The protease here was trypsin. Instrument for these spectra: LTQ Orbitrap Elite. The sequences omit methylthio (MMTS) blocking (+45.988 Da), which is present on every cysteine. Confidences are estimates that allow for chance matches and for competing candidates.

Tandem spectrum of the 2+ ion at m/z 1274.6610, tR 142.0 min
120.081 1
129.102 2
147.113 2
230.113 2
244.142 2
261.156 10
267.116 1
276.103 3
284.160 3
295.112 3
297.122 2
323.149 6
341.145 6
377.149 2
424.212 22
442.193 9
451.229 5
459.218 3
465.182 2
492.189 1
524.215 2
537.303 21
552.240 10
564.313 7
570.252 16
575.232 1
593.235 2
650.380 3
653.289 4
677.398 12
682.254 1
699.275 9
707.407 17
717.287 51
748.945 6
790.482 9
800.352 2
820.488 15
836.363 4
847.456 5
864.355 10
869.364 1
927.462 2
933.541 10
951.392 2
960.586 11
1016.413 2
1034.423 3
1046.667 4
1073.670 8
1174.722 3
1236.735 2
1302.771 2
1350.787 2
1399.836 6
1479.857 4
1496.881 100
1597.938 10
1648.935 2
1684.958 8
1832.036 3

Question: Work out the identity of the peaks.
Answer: y1 +K 147.11; y2 +N 261.16; y4 +IY 537.30; y5 +I 650.38; y6 +G 707.41; y7 +L 820.49; y9 +LI 1046.67; y10 +Q 1174.72; y11 +Q 1302.77; y12 +P 1399.84; y13 +P 1496.88; y13^2 748.95; y14 +T 1597.94; y15 +S 1684.96; y16 +F 1832.04; b3 +[-17.0265]-QTQ 341.15; b4 +T 442.19; b5 +Q 570.25; b6 +M[+15.9949] 717.29; b7 +F 864.36; b8 +S 951.39; y1-H2O 129.10; y13-NH3 1479.86; b5-H2O 552.24; b6-CH4SO 653.29; b6-H2O 699.28; b7-CH4SO 800.35; b9-H2O 1034.42; a7 836.36; int(TQ) 230.11; int(M[+15.9949]F-CO) 267.12; int(QM[+15.9949]) 276.10; int(M[+15.9949]F) 295.11; int(TQM[+15.9949]) 377.15; int(PPQQ) 451.23; int(TQTQ) 459.22; int(TQM[+15.9949]F) 524.22; int(PPQQL) 564.31; int(PPQQLI) 677.40; Imm-F 120.08

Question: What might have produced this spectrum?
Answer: [-17.0265]-QTQTQM[+15.9949]FSTPPQQLILGIIYNK (prob. 99%)

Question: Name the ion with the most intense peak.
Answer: The signal at m/z 1496.881 corresponds to y13, namely the last 13 residues (PPQQLILGIIYNK), charge 1+.